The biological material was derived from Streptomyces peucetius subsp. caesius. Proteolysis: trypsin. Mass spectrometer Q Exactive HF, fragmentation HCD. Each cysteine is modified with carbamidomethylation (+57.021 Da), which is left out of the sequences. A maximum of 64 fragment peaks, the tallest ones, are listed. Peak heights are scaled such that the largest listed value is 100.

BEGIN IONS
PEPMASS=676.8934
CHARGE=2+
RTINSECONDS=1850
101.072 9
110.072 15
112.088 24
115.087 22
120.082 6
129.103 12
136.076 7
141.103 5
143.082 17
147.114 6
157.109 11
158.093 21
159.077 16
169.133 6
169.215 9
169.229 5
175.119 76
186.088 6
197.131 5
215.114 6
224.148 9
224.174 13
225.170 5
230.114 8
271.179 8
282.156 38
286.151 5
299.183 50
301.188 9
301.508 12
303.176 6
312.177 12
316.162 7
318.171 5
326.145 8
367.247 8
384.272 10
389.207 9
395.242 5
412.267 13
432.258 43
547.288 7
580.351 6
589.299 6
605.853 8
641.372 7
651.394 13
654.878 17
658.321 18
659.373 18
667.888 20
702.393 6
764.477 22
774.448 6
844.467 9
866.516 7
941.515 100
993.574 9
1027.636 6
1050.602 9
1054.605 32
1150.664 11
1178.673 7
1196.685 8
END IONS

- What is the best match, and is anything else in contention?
  AARLPAALTQGQR
ID confidence: very strong, 99%

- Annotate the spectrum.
  101.072 [imm Q]; 112.088 [imm R-NH3]; 115.087 [a2]; 143.082 [b2]; 157.109 [y1-H2O]; 158.093 [y1-NH3]; 175.119 [y1]; 186.088 [int QG]; 230.114 [int TQ]; 282.156 [b3-NH3]; 286.151 [y2-NH3]; 299.183 [b3]; 303.176 [y2]; 367.247 [int RLP]; 384.272 [a4]; 395.242 [b4-NH3]; 412.267 [b4]; 580.351 [b6]; 589.299 [y5]; 605.853 [y11 2+]; 641.372 [y12 2+]; 651.394 [b7]; 667.888 [prec-H2O 2+]; 702.393 [y6]; 764.477 [b8]; 844.467 [y8]; 941.515 [y9]; 993.574 [b10]; 1050.602 [b11]; 1054.605 [y10]; 1150.664 [a12]; 1178.673 [b12]

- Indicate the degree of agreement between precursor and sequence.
  m/z (calc) = 676.8915; error = +2.8 ppm.

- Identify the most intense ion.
  What appears at m/z 941.515 is y9, namely the last 9 residues (PAALTQGQR), charge 1+.

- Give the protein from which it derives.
  6-phosphogluconate dehydrogenase, decarboxylating (gndA, A0ABY6IFW0), residues 437 to 449.

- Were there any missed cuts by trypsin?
  Missed cleavages: 1; C-terminal to R3.